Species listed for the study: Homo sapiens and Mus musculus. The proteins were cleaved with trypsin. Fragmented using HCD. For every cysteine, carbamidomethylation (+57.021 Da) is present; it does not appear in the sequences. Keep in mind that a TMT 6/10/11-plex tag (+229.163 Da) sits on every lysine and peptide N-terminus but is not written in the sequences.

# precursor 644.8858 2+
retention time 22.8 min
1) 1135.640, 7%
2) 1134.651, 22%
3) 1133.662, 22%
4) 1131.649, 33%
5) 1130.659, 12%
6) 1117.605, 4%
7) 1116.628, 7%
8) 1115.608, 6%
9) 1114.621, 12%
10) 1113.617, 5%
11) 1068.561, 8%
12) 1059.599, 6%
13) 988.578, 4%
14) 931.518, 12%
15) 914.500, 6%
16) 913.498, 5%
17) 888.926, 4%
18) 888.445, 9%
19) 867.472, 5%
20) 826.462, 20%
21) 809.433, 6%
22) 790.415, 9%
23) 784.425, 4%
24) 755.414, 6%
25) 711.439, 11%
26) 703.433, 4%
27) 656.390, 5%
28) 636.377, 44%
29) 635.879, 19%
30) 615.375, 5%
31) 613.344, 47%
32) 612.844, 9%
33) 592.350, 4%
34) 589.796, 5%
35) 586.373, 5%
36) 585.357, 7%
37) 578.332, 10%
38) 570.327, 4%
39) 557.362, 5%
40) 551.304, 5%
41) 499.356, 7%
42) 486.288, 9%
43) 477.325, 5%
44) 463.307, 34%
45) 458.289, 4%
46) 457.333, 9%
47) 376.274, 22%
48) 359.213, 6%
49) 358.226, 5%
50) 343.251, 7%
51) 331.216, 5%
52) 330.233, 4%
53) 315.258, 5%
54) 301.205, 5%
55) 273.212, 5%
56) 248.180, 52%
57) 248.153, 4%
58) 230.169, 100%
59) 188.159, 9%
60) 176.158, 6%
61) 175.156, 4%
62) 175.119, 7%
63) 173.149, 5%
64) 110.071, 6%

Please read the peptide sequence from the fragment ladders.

Precursor at m/z 644.8858 and 2+, hence neutral mass 1287.757 Da.

y ladder, starting at 19.018 for water plus a proton, read from the C-terminus:
y1 376.274: +357.256 = K(+229.16)
y2 463.307: +87.033 = S
y3 578.332: +115.025 = D
y5 790.415: +212.083 = possibly D + P (order not shown)
Intact peptide (MH+) less the final y ion: 498.35 = possibly L/I + R, after taking off the terminal +229.16 (order not shown)

b series, N-terminal residue first, counted from a proton (1.007):
b1 343.251: +342.244 = L/I with the terminal +229.16
b2 499.356: +156.105 = R
b4 711.439: +212.083 = possibly D + P (order not shown)
b5 826.462: +115.023 = D
b6 913.498: +87.036 = S
How far from the last b ion to MH+ minus water? 357.26 = K(+229.16)

Putting the steps together: LR{212.083}DSK. This is not a full sequence. L stands for leucine or isoleucine, which have the same mass.

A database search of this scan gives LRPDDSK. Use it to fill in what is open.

PD weighs 212.080, for the gap of 212.083.
The peptide's calculated mass is 1287.755 Da.

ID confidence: 90%
Explained peaks:
230.169	cleaved tag
636.377	parent-NH3(2+)
463.307	y2
376.274	y1
826.462	b5
635.879	parent-H2O(2+)
711.439	b4
578.332	y3
790.415	y5
499.356	b2
343.251	b1
914.500	b6 M+1
809.433	b5-NH3
315.258	a1
913.498	b6